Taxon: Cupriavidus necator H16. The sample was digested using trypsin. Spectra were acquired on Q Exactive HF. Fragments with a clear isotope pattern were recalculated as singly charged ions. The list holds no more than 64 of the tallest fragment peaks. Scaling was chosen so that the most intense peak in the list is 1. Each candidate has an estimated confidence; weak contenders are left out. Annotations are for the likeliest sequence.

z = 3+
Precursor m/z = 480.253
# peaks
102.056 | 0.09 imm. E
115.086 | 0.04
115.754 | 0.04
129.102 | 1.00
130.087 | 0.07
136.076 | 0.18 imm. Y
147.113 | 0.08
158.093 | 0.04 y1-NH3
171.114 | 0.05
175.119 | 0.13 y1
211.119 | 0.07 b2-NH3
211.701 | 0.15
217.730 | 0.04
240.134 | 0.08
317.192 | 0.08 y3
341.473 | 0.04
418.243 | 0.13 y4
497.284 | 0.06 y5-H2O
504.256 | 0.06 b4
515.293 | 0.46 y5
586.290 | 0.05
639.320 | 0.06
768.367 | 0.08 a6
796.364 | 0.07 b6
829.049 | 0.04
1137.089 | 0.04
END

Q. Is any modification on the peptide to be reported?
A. None to report.

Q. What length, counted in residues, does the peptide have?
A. Length: 12 residues.

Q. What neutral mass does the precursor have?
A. 1437.737 Da [(m/z − 1.00728) × 3].

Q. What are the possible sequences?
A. AREFYEKPTAAR
Confidence: almost certain, 99%

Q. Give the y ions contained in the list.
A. y1, y3, y4 and y5.